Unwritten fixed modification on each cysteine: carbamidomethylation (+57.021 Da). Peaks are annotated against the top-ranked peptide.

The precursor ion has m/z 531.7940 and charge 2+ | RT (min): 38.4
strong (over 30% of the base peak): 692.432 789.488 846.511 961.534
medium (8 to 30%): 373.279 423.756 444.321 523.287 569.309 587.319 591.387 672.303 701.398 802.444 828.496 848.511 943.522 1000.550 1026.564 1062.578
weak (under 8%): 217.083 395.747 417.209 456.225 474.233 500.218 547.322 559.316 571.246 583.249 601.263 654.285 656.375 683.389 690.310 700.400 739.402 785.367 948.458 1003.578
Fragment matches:
ion	m/z
y8	846.511
y7	789.488
y9	961.534
y6	692.432
y5	591.387
precursor-NH3++	523.287
y8-H2O	828.496
precursor	1062.578
y4	444.321
b7-H2O	672.303
y9-H2O	943.522
y8++	423.756
y3	373.279
b7	690.310
b2	217.083
b6-H2O	601.263
Ranking:
1. TDGPTFAILK | 0.99
Mods: none; Bond coverage: 7 of 9; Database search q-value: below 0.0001; Protein match: Bifunctional purine biosynthesis protein PurH (purH, A0A1M5GMY3); Organism: Flavobacterium johnsoniae

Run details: Organism(s): Flavobacterium johnsoniae. For digestion, trypsin was used. Recorded on timsTOF Pro.